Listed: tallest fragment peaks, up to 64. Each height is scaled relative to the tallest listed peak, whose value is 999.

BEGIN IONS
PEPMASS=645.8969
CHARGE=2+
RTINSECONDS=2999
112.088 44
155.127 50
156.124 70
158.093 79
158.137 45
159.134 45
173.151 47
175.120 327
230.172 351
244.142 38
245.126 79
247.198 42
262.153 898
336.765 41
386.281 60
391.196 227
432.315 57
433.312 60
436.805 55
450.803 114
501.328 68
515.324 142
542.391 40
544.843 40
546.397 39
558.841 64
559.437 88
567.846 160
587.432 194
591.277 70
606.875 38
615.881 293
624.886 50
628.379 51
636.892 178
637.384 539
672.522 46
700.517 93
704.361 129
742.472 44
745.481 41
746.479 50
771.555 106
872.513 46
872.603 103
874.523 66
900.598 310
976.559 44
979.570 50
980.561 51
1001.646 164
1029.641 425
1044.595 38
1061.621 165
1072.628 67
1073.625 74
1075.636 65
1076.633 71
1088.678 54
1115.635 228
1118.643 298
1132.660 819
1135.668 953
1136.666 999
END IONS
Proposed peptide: [TMT6plex]-K[TMT6plex]LAEESR [0.99]
Modifications: a TMT 6/10/11-plex tag on the N-terminus and a TMT 6/10/11-plex tag on K1
Molecular formula: C50[13C]8H101N13[15N]2O17
Theoretical neutral mass: 1289.7709 Da
Error: +6.5 ppm
Intensity explained: 46%
Bond coverage: 6 of 6
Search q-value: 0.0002
Precursor neutral mass: 1289.779 Da
Order taken from the database: none
Marked peaks: 112.088: immonium R-17, 158.093: y1-17, 175.120: y1, 230.172: whole tag, 244.142: y2-18, 245.126: y2-17, 262.153: y2, 391.196: y3, 450.803: b4^2+, 515.324: b5^2+, 558.841: b6^2+, 559.437: a1, 587.432: b1, 591.277: y5, 636.892: precursor-18^2+, 637.384: precursor-17^2+, 672.522: a2, 700.517: b2, 704.361: y6, 771.555: b3, 872.603: a4, 900.598: b4, 1001.646: a5, 1029.641: b5

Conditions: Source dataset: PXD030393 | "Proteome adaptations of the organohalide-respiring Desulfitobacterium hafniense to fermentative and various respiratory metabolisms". The sample was obtained from Desulfitobacterium hafniense DCB-2. Experimental condition: strain: DCB-2; material: cells; extract: OFF-Gel peptide fraction; fraction: 07. enzyme=trypsin. Peptides were fragmented with HCD and the spectra were recorded on Orbitrap Fusion Lumos.